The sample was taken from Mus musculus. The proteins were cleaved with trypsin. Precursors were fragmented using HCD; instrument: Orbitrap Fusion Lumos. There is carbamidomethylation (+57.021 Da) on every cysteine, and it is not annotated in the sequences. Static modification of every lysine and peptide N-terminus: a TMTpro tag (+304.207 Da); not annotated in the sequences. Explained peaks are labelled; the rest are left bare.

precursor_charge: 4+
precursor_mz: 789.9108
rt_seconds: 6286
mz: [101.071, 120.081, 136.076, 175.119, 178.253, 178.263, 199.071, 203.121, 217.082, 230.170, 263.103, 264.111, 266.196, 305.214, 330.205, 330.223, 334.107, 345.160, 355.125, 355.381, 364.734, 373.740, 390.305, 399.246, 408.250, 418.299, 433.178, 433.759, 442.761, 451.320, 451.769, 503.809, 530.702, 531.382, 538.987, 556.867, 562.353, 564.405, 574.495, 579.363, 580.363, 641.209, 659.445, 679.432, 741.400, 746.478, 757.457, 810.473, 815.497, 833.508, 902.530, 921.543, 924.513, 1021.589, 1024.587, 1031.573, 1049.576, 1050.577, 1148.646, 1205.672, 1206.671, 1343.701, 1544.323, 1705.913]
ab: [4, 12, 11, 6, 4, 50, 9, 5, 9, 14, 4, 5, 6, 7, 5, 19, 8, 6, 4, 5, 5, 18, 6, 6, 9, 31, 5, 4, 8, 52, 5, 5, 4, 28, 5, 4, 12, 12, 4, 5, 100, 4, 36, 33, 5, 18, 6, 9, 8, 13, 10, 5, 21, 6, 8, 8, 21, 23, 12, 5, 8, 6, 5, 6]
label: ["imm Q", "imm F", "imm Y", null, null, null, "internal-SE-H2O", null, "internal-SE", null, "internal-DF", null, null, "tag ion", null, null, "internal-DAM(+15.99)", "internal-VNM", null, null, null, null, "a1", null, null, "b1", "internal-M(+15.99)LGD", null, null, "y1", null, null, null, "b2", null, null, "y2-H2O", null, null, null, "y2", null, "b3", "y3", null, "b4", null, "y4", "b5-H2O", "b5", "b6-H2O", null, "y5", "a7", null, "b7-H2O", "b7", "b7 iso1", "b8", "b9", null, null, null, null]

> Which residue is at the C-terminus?
K = lysine.

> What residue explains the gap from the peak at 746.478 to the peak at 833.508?
Here the gap is 87.030, a match for serine (S) with its residue mass of 87.032.

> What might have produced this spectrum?
ILQSSSEVGYDAM(+15.99)LGDFVNMVEK - confident

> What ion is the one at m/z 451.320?
m/z: 451.320 | Ion: y1 | Description: the last residue (K), charge 1+

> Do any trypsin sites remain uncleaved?
It has none.